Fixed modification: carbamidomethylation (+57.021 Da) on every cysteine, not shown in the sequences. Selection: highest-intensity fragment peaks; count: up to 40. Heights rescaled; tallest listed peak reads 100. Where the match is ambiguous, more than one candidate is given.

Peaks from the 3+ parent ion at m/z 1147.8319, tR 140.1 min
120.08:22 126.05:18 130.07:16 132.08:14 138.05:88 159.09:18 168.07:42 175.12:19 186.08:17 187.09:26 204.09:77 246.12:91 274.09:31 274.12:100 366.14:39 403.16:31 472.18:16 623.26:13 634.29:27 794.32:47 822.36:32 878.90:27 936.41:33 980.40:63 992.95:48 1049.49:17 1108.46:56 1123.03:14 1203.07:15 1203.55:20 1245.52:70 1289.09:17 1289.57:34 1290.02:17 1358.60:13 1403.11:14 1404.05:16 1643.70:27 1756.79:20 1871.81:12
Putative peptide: SWESFNNGDCFILDLGNNIHQWCGSNSNR
Certainty: near certain
Mods: only the fixed ones
Error: +1.5 ppm
Protein: Gelsolin (GSN, P06396)
Position in protein: 206-234
Cleavage: one end was not made by the enzyme
Stretches of unproven order: S1-W2, S4-F5, G8-C10, G16-N18, G24-N28
Ion assignments:
| m/z | ion |
|---|---|
| 120.08 | F immonium |
| 159.09 | W immonium |
| 175.12 | y1 |
| 246.12 | a2 |
| 274.12 | b2 |
| 403.16 | b3 |
| 472.18 | b4-H2O |
| 623.26 | y10^2 |
| 634.29 | y6 |
| 794.32 | y7 |
| 822.36 | y14^2 |
| 878.90 | y15^2 |
| 936.41 | y16^2 |
| 980.40 | y8 |
| 992.95 | y17^2 |
| 1049.49 | y18^2 |
| 1108.46 | y9 |
| 1123.03 | y19^2 |
| 1245.52 | y10 |
| 1289.09 | y22^2 |
| 1358.60 | y11 |
| 1403.11 | y24^2 |
| 1643.70 | y14 |
| 1756.79 | y15 |
| 1871.81 | y16 |

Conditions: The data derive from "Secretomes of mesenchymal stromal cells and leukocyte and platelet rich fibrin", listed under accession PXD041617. The sample material stems from Homo sapiens. Sample conditions: material: L-PRF conditioned medium; extract: conditioned medium, 3 kDa ultrafiltration. Cleaved with trypsin. Peptides were fragmented with HCD and the spectra were recorded on LTQ Orbitrap Elite.